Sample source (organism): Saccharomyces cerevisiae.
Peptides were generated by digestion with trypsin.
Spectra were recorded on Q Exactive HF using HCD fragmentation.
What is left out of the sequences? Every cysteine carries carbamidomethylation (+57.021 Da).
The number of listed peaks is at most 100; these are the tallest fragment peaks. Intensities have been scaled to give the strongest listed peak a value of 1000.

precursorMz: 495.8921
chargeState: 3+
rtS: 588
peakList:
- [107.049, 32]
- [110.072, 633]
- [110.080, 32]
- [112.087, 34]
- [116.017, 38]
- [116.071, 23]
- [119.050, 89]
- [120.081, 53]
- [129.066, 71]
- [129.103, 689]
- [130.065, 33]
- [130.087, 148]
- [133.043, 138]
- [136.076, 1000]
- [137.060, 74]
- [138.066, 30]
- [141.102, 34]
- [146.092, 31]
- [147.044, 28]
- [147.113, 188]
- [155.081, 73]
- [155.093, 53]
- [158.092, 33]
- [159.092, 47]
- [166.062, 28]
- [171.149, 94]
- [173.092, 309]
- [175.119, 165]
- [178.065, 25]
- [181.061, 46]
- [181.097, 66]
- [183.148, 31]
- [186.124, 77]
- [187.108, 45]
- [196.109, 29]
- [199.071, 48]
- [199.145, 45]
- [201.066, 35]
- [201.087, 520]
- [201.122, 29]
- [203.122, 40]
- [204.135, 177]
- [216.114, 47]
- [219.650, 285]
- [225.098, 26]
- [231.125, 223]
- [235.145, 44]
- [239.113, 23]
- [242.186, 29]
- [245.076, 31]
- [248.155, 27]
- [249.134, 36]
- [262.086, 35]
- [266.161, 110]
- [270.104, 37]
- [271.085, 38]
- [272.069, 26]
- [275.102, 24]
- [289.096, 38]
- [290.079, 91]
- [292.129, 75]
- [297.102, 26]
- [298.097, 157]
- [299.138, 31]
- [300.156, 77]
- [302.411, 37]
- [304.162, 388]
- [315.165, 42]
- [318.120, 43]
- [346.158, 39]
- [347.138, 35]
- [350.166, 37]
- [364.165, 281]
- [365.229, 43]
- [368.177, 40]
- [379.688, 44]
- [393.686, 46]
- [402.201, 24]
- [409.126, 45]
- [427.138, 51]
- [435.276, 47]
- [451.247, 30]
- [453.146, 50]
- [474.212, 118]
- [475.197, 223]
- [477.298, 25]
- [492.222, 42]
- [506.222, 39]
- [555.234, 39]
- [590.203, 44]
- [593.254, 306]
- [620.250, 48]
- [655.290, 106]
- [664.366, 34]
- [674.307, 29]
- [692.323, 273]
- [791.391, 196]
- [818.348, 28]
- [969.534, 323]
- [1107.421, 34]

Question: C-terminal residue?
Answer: The residue is lysine (K).

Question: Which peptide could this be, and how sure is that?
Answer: IKHCEYYQCGK
Match confidence: 99%
Also possible: none close

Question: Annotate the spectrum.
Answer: 110.072 imm H; 129.103 y1-H2O; 130.087 y1-NH3; 133.043 imm C(cam); 136.076 imm Y; 147.113 y1; 186.124 y2-H2O; 187.108 y2-NH3; 204.135 y2; 242.186 b2; 347.138 y3-NH3; 364.165 y3; 409.126 HCE-H2O internal; 427.138 HCE internal; 453.146 CEY internal; 474.212 y4-H2O; 475.197 y4-NH3; 492.222 y4; 555.234 KHCE internal; 590.203 HCEY internal; 655.290 y5; 818.348 y6; 1107.421 y8

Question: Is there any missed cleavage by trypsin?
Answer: 1, located after K2.